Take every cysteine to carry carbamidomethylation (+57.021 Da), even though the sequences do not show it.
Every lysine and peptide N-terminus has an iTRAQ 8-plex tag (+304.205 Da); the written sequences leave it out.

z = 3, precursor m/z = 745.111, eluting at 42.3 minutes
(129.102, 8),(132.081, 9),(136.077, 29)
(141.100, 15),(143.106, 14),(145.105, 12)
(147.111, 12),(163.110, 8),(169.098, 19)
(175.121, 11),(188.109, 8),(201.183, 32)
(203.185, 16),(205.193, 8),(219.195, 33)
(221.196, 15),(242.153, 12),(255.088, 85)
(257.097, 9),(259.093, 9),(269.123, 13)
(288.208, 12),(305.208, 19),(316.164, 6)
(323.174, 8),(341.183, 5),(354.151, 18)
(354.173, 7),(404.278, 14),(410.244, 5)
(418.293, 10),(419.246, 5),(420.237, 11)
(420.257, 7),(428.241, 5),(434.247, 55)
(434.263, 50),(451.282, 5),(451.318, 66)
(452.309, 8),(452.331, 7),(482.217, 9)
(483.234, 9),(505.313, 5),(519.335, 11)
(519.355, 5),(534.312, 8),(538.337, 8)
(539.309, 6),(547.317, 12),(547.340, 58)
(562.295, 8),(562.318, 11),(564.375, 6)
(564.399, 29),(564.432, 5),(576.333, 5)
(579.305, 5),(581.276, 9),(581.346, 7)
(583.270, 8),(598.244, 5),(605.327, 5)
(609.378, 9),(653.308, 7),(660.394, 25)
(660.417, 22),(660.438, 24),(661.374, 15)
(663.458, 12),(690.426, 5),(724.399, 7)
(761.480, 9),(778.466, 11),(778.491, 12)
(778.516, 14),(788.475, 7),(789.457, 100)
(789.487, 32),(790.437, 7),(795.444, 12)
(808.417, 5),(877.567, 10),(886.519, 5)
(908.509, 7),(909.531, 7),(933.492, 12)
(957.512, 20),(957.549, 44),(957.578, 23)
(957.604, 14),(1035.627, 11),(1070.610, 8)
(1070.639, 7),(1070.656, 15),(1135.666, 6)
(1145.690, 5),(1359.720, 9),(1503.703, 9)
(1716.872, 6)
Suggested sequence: EILEPAIQGTVN[Deamidated]VLK
Confidence: 98%
Alternative assignments: none
PTMs: deamidation on N12
Monoisotopic mass: 2232.3191 Da
Bond coverage: 13 of 14
Ion assignments: 434.263 = b1, 451.318 = y1, 519.335 = a2, 547.340 = b2, 564.399 = y2, 660.417 = b3, 663.458 = y3, 761.480 = y4-NH3, 778.466 = y12-H2O^2, 778.491 = y4, 789.457 = b4, 877.567 = y5, 886.519 = b5, 957.549 = b6, 1035.627 = y7, 1070.639 = b7, 1145.690 = y8-H2O

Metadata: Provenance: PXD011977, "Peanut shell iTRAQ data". Material from Arachis hypogaea was analysed. Experimental condition: run type: fraction series; material: shell; extract: high-pH reversed-phase peptide fraction; itraq channels: mixed treatment conditions. Digest: trypsin. Instrument for these spectra: TripleTOF 5600.